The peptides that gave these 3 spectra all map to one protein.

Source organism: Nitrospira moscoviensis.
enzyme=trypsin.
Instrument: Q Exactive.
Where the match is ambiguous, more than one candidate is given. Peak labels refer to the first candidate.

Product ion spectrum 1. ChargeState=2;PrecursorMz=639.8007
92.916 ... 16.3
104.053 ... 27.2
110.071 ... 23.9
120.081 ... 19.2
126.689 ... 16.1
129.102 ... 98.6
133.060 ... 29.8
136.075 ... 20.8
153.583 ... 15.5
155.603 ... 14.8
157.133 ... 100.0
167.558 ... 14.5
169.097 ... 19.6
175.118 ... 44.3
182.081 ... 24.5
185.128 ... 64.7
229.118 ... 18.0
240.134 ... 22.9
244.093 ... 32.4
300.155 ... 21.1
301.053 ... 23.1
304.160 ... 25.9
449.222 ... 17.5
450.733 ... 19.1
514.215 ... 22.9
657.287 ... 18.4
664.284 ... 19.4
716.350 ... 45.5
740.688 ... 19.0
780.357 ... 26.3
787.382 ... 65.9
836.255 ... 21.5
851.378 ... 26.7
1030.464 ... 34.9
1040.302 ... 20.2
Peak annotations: 104.053 (immonium M) | 157.133 (a2) | 175.118 (y1) | 185.128 (b2) | 300.155 (b3) | 304.160 (y2) | 780.357 (y6) | 851.378 (y7)
First choice: ALDQATM[+15.9949]VEER - 99%

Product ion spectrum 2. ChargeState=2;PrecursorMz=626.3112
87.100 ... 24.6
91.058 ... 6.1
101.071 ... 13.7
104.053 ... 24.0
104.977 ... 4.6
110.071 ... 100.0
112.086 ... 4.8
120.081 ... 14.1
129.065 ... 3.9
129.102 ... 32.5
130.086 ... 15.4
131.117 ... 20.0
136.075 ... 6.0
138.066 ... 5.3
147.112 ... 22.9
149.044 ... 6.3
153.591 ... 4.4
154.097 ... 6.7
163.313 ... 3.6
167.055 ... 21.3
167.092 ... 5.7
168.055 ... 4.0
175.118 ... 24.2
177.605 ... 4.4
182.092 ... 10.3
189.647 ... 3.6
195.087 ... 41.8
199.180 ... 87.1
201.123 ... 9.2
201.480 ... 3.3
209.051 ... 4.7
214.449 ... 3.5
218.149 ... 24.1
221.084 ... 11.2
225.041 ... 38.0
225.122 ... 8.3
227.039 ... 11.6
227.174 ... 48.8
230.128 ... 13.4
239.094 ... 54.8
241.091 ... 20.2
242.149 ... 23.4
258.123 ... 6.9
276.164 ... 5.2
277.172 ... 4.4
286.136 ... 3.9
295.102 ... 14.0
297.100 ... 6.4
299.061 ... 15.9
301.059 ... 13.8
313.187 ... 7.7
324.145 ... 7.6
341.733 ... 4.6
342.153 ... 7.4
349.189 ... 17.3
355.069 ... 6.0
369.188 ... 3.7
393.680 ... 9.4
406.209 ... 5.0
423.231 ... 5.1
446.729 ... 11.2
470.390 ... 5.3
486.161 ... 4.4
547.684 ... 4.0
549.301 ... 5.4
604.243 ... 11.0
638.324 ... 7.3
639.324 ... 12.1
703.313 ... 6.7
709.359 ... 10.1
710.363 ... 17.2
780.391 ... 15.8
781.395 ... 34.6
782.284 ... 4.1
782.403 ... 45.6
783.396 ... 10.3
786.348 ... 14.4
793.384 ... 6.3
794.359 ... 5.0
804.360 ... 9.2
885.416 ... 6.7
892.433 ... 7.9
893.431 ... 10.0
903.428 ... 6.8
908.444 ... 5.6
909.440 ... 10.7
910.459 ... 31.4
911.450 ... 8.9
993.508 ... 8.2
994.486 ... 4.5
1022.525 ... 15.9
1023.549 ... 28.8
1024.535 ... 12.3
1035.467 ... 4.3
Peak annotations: 104.053 (immonium M) | 110.071 (immonium H) | 120.081 (immonium F) | 129.102 (y1-H2O) | 130.086 (y1-NH3) | 147.112 (y1) | 167.092 (a2) | 195.087 (b2) | 201.123 (y2-NH3) | 218.149 (y2) | 324.145 (b3-H2O) | 342.153 (b3) | 349.189 (y3) | 393.680 (b7-H2O++) | 446.729 (y8-H2O++) | 549.301 (y5) | 604.243 (b5) | 703.313 (b6) | 786.348 (b7-H2O) | 804.360 (b7) | 885.416 (b8-H2O) | 893.431 (y8-NH3) | 903.428 (b8) | 910.459 (y8)
First choice: HGFFDVTVMAK - 99%

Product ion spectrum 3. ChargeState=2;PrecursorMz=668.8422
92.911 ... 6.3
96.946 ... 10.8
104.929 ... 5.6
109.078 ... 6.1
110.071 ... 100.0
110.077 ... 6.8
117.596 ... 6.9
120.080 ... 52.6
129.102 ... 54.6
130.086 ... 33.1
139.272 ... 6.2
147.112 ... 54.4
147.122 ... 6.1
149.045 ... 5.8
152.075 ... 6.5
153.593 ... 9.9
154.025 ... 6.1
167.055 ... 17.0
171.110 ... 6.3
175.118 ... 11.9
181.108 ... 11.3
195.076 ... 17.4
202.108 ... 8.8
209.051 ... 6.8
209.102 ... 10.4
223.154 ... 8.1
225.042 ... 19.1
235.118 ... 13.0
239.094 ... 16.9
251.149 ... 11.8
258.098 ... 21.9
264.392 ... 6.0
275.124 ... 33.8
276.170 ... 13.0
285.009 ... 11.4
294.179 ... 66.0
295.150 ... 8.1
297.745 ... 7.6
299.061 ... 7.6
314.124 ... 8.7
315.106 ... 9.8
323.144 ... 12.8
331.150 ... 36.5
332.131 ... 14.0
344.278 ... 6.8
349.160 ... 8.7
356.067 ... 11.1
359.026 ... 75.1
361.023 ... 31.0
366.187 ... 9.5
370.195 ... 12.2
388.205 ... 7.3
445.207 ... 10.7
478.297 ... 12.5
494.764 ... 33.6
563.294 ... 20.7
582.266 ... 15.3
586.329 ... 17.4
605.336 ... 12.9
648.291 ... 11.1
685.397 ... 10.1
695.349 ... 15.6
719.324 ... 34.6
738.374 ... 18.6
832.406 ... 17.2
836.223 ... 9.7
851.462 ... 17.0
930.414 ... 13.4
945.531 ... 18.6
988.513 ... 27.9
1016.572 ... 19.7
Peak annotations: 110.071 (immonium H) | 120.080 (immonium F) | 129.102 (y1-H2O) | 130.086 (y1-NH3) | 147.112 (y1) | 195.076 (b2-NH3) | 223.154 (int HI-CO) | 235.118 (int PH) | 251.149 (int HI) | 275.124 (int HH) | 276.170 (y2-H2O) | 294.179 (y2) | 331.150 (b3-H2O) | 332.131 (b3-NH3) | 349.160 (b3) | 388.205 (int HHI) | 445.207 (int IMEA) | 478.297 (y4) | 494.764 (y8++) | 563.294 (y9++) | 582.266 (b5-NH3) | 738.374 (y6) | 851.462 (y7) | 930.414 (b8) | 988.513 (y8)
First choice: NPHHIMEAIFK - 99%

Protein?
Imidazoleglycerol-phosphate dehydratase (hisB, A0A0K2G8G2).

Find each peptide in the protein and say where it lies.
HGFFDVTVMAK (52-62), NPHHIMEAIFK (164-174), ALDQATMVEER (179-189).

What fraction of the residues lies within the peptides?
The covered part amounts to 33 of 201 residues (16%).